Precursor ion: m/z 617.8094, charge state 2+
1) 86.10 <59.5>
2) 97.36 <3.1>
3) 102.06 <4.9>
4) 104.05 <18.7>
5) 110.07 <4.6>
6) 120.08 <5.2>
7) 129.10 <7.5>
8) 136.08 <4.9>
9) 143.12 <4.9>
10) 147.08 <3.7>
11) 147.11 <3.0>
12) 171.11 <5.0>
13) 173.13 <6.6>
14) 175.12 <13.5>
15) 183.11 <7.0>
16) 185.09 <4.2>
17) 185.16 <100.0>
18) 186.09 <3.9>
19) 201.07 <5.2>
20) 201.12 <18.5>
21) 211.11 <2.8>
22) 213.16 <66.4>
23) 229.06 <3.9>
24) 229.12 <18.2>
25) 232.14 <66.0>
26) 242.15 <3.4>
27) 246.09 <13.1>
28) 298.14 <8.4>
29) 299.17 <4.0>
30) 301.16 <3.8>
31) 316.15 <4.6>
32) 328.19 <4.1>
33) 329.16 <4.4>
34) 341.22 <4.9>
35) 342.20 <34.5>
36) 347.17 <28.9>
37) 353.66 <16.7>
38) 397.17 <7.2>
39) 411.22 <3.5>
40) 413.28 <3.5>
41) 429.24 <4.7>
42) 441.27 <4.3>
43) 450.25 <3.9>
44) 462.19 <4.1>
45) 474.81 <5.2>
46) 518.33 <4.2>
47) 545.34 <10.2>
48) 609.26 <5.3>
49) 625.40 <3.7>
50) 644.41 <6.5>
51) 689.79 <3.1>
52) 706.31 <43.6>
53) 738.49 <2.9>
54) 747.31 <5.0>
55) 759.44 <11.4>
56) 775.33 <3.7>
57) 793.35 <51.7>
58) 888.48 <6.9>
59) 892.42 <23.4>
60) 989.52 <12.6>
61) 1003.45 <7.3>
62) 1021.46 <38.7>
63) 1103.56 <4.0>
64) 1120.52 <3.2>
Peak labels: 175.12 = y(1), 545.34 = y(5), 644.41 = y(6), 759.44 = y(7), 888.48 = y(8), 989.52 = y(9), 1103.56 = y(10), 246.09 = b(2), 229.06 = b(2)-17, 86.10 = immonium L/I, 102.06 = immonium E, 104.05 = immonium M
Call: MNTEDVSAVLR
Reliability: 99%
Could also be: none close
Elemental formula: C50H87N15O19S | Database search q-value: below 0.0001 | Taxon: Paracoccus denitrificans | Observed mass: 1233.604 Da | Order not shown by the fragments: S7-L10

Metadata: Source species: Paracoccus denitrificans SD1. Protein cleavage by trypsin. Tandem mass spectra were obtained on Orbitrap Exploris 480 by means of HCD fragmentation.